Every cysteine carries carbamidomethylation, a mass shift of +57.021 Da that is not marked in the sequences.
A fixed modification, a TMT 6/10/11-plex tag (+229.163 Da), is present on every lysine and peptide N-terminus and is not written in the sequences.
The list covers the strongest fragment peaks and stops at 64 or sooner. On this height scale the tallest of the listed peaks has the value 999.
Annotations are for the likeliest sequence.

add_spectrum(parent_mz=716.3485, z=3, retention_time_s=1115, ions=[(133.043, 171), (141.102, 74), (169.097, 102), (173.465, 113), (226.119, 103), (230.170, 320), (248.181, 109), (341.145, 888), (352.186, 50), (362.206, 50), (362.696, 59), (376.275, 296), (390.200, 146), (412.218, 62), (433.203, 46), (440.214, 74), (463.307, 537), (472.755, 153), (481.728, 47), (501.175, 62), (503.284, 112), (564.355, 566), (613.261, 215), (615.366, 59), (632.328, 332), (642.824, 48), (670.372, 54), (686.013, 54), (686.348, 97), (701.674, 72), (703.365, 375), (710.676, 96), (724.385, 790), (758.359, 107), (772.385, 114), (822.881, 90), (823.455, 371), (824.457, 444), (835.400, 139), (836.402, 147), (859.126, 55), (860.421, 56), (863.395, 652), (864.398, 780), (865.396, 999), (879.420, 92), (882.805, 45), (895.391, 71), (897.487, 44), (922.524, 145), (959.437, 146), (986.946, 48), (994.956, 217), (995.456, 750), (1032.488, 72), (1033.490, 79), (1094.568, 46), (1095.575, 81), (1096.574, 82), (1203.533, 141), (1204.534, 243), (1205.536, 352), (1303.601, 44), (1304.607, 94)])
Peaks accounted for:
y(1) +K	376.275
y(2) +S	463.307
y(3) +T	564.355
y(4) +C	724.385
y(4)++	362.696
y(5) +V	823.455
y(6) +V	922.524
y(10)++	642.824
y(12)++ +AC	758.359
y(13)++ +E	822.881
y(14)++ +I	879.420
b(1) +C	390.200
b(2) +I	503.284
b(3) +E	632.328
b(4) +A	703.365
b(5) +C	863.395
a(1)	362.206
a(5)	835.400
parent-NH3+++	710.676
int. PAG	226.119
immonium C(cam)	133.043
whole tag	230.170
a(5) M+1	836.402
Best candidate: CIEACPAGDVVCTSK, carrying a sodium ion in place of a proton (+21.982 Da) at an undetermined site - strong, 90%
Source protein: Uncharacterized protein (CTHT_0053570, G0SDZ7); Residues: 39-53; Protein's organism: Chaetomium thermophilum

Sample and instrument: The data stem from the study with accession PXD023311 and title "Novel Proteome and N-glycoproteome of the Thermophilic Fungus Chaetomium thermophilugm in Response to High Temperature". The biological source of the sample is Thermochaetoides thermophila. Recorded for this sample: strain: CGMCC 3.17990; material: mycelium; medium: CCM medium; time: 3 days growth; temperature: 30, 50 and 55 °C mixed in one TMT set; fraction: 15. Protein digestion was performed with trypsin. Acquisition: HCD on Q Exactive Plus.